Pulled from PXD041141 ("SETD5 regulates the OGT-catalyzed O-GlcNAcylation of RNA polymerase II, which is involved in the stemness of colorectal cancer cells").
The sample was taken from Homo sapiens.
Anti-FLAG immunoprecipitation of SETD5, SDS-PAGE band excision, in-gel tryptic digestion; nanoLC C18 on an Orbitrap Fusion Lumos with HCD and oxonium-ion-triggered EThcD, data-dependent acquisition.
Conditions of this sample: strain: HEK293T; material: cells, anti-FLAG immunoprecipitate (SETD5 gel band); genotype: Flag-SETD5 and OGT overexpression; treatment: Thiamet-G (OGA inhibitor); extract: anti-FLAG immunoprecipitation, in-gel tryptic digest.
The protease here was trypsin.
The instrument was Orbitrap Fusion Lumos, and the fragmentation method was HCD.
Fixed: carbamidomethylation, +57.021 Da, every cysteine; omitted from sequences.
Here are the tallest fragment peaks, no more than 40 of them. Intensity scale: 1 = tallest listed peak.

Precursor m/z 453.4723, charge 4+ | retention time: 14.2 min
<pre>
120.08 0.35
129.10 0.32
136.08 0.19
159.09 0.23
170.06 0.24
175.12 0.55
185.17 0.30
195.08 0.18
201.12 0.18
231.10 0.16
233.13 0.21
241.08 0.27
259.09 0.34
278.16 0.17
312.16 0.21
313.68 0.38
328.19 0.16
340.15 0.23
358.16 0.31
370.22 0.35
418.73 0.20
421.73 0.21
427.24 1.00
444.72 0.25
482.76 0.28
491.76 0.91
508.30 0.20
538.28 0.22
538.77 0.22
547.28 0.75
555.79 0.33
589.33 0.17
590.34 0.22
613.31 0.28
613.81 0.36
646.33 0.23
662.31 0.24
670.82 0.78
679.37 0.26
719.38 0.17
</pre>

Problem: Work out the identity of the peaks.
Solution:
ion	m/z
y1 +R	175.12
y4(2+) +HSR	278.16
y5(2+) +A	313.68
y6(2+) +L	370.22
y7(2+) +N	427.24
y8(2+) +E	491.76
y9(2+) +Q	555.79
y10(2+) +D	613.31
y11(2+) +D	670.82
b2 +EE	259.09
b3 +V	358.16
y7-17(2+)	418.73
y8-18(2+)	482.76
y9-17(2+)	547.28
y11-17(2+)	662.31
b2-18	241.08
b3-18	340.15
a2	231.10
int. VID	328.19
y10(2+) isotope	613.81

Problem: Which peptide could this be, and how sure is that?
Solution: EEVIDDQENLAHSRR (prob. 0.99)

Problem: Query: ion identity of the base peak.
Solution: The ion y7(2+) gives the peak at m/z 427.24; it corresponds to the last 7 residues (NLAHSRR), charge 2+.

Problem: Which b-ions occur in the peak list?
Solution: b2 and b3.

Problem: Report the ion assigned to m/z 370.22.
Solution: m/z 370.22 is assigned as y6(2+), that is, the last 6 residues (LAHSRR), charge 2+.

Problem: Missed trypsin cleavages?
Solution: Missed after R14; count 1.